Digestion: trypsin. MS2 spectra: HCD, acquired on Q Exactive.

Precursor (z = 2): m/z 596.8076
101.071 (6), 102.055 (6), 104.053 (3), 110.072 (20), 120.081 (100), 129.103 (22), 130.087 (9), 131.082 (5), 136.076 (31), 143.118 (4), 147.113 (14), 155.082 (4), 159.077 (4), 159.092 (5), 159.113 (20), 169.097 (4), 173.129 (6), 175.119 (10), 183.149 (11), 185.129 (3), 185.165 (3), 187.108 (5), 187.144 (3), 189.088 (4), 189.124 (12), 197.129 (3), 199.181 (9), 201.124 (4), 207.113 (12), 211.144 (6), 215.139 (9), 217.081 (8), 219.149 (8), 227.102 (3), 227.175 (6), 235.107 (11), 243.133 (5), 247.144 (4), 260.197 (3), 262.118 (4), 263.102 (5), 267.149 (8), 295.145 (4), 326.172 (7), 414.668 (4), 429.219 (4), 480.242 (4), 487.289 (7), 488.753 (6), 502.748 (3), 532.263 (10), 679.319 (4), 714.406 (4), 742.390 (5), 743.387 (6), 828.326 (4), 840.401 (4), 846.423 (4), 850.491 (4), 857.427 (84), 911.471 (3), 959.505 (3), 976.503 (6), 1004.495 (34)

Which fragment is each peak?
y2 +VA: 189.124
b3 +GGF: 262.118
b5 +NR: 532.263
b8 +PLD: 857.427
b8++: 429.219
b9 +F: 1004.495
b9++: 502.748
b8-NH3: 840.401
a9: 976.503
int PL-CO: 183.149
int PL: 211.144
int FV-CO: 219.149
int DF-CO: 235.107
int FV: 247.144
int DF: 263.102
int PLD: 326.172
immonium F: 120.081

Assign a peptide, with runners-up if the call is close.
GGFNRPLDFVA
Match probability: 95%

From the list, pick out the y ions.
y2.

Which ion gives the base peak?
The annotation at m/z 120.081 is immonium F, which stands for the immonium ion of phenylalanine.

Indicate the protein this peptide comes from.
U4/U6.U5 small nuclear ribonucleoprotein 27 kDa protein (ytr, Q8I7W6), residues 184 to 194.

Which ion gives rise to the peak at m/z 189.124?
The signal at m/z 189.124 is annotated y2: the last 2 residues (VA), charge 1+.